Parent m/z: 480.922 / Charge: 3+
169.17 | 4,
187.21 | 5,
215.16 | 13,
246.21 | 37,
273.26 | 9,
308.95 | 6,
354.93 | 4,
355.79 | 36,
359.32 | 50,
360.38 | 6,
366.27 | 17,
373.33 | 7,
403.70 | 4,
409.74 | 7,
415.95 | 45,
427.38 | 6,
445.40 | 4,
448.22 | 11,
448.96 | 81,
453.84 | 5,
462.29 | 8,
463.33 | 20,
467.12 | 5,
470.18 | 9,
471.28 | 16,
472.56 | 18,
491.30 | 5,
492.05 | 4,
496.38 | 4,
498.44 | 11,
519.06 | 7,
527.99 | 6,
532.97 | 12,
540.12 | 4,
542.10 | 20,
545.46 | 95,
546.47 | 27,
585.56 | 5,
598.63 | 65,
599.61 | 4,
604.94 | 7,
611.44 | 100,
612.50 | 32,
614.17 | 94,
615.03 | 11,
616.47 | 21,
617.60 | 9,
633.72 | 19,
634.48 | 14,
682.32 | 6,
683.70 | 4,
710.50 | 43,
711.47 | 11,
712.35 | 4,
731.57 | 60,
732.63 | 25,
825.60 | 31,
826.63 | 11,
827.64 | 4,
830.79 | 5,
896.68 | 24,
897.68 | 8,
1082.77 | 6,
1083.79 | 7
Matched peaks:
187.21 a2
215.16 b2
246.21 y2
273.26 y4^2
308.95 y5^2
355.79 b7^2
359.32 y3
360.38 y3 isotope
366.27 y6^2
415.95 y7^2
427.38 b4
448.96 b9^2
472.56 y8^2
498.44 b5
532.97 b10-H2O^2
542.10 b10^2
545.46 y4
546.47 y4 isotope
598.63 b11^2
611.44 b6
612.50 b6 isotope
614.17 y11^2
616.47 y5
617.60 y5 isotope
710.50 b7
711.47 b7 isotope
731.57 y6
732.63 y6 isotope
825.60 b8
826.63 b8 isotope
896.68 b9
897.68 b9 isotope
1082.77 b10
Plausible peptides:
1) VDPDALVDAWLAR, probability 99%
Mods: none | Molecular formula: C65H101N17O20 | Matched intensity: 82% | Backbone bonds with an ion: 9 of 12 | Protein: indole-3-pyruvate monooxygenase (SELMODRAFT_116690, D8SH56) | Residues: 7-19 | Precursor neutral mass: 1439.744 Da | Order taken from the database: V1-D2, P3-D4, A12-R13

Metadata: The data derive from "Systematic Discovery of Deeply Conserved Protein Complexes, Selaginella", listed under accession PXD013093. Species: Selaginella moellendorffii. Sample conditions: run type: fraction series; material: green tissue; extract: native protein extract, size exclusion chromatography; fraction: SEC fraction 23. Peptides were produced with trypsin as the protease. Data were collected on Orbitrap Fusion Lumos. The fragment scans are low resolution (about ±0.5 m/z).